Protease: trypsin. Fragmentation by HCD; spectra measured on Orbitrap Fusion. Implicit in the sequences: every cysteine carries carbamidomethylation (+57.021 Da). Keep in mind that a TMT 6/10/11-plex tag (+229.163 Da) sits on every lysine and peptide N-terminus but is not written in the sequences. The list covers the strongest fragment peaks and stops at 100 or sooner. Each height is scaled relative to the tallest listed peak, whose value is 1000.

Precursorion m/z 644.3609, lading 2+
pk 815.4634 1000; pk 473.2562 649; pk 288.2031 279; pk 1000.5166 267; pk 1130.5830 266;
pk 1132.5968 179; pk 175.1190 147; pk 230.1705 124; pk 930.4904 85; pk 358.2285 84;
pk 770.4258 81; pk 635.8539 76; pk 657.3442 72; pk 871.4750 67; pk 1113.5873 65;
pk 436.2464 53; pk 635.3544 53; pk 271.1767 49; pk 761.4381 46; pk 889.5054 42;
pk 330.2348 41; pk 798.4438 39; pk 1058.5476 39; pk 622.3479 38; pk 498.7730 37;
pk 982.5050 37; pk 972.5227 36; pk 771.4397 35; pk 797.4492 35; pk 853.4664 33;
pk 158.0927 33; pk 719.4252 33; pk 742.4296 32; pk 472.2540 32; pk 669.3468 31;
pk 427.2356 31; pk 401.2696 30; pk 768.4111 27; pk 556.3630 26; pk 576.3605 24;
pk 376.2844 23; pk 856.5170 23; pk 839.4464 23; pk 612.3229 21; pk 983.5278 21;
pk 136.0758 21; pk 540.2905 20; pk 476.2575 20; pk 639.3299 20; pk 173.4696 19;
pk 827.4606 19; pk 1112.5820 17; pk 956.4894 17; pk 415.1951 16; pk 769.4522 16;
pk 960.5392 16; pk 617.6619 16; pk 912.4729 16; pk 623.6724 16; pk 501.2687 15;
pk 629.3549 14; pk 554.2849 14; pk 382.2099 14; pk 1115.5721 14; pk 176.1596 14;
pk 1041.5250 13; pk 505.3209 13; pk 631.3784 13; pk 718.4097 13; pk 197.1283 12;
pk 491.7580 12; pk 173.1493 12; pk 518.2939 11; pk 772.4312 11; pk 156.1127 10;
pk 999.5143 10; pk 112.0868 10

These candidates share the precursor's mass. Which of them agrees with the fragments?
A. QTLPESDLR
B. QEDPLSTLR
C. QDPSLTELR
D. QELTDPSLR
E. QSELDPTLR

(C)

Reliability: 99%
Labelled peaks: 175.1190 -> y1; 288.2031 -> y2; 518.2939 -> y4; 631.3784 -> y5; 718.4097 -> y6; 815.4634 -> y7; 930.4904 -> y8; 358.2285 -> b1; 473.2562 -> b2; 657.3442 -> b4; 770.4258 -> b5; 871.4750 -> b6; 1000.5166 -> b7; 158.0927 -> y1-17; 271.1767 -> y2-17; 501.2687 -> y4-17; 797.4492 -> y7-18; 798.4438 -> y7-17; 912.4729 -> y8-18; 639.3299 -> b4-18; 853.4664 -> b6-18; 982.5050 -> b7-18; 330.2348 -> a1; 742.4296 -> a5; 972.5227 -> a7; 635.3544 -> prec-18^2; 112.0868 -> imm(R-17); 230.1705 -> whole tag; 635.8539 -> prec-18^2+i